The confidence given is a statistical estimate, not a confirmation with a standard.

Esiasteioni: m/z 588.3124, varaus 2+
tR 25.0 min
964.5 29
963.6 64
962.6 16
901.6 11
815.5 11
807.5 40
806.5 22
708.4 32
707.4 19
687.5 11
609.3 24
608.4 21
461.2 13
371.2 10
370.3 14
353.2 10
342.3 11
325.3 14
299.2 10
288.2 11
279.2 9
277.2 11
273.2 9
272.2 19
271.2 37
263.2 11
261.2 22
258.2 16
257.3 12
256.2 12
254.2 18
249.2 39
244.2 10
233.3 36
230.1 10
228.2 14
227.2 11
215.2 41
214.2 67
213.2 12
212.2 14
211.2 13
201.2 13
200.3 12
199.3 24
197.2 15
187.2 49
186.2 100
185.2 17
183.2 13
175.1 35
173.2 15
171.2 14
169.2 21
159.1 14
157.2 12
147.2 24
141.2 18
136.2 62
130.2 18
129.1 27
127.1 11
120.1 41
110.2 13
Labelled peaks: y1+ (175.1); y4+ (461.2); y5+ (608.4); y6+ (707.4); y7+ (806.5); y9+ (962.6); b2+ (214.2); b3+ (271.2); b4+ (370.3); y1-H2O+ (157.2); b2-NH3+ (197.2); b3-NH3+ (254.2); b4-NH3+ (353.2); a2+ (186.2); a4+ (342.3); a7+ (687.5); immonium F (120.1)
Suggested sequence: NVGVVVFGNDR
Assignment confidence: 99%
Lower-ranked matches: none
Modifications: none
Calculated mass: 1174.6095 Da
Explained intensity: 33%
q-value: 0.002
Protein match: ATP synthase subunit alpha (409114, A0A7M7R5I4)
Taxon: Apis mellifera
Observed mass: 1174.610 Da
Peptide ends: one end was not made by the enzyme

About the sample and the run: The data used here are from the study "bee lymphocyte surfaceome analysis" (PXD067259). Species: Apis mellifera. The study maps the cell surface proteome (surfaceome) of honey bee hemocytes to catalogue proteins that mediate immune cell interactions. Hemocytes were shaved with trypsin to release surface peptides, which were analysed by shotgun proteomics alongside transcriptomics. Conditions of this sample: material: hemocytes; extract: cell-surface tryptic shaving peptides. Cleavage enzyme: trypsin. Instrument used: Orbitrap Exploris 240. Fragmentation used: HCD. MS2 resolution: low (0.5 m/z tolerance).